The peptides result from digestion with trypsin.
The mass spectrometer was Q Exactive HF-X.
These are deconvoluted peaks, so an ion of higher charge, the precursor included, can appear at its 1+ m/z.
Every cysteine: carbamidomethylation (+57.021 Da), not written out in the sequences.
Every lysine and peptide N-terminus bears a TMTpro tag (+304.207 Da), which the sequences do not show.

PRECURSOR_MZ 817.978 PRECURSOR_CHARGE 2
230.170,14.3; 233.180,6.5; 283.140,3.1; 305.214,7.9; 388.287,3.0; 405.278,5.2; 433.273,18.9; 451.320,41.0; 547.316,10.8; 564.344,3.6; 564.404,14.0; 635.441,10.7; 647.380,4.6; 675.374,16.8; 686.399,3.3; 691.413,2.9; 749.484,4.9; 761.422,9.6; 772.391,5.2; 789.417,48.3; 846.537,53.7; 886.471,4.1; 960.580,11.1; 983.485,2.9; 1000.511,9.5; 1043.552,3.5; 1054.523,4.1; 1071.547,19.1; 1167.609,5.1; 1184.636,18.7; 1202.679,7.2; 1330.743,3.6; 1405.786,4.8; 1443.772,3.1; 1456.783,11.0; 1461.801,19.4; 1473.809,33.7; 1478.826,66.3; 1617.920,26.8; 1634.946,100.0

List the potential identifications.
QNQNPNAIK
Confidence: 0.99

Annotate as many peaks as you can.
1634.946 precursor
846.537 y5
789.417 b4
451.320 y1
1071.547 b7
433.273 b1
1184.636 b8
675.374 b3
564.404 y2
960.580 y6
547.316 b2
635.441 y3
761.422 a4
1000.511 b6
305.214 cleaved tag
1202.679 y8
772.391 b4-NH3
405.278 a1
1167.609 b8-NH3
749.484 y4
647.380 a3
886.471 b5
1054.523 b7-NH3
1043.552 a7
283.140 PNA internal
983.485 b6-NH3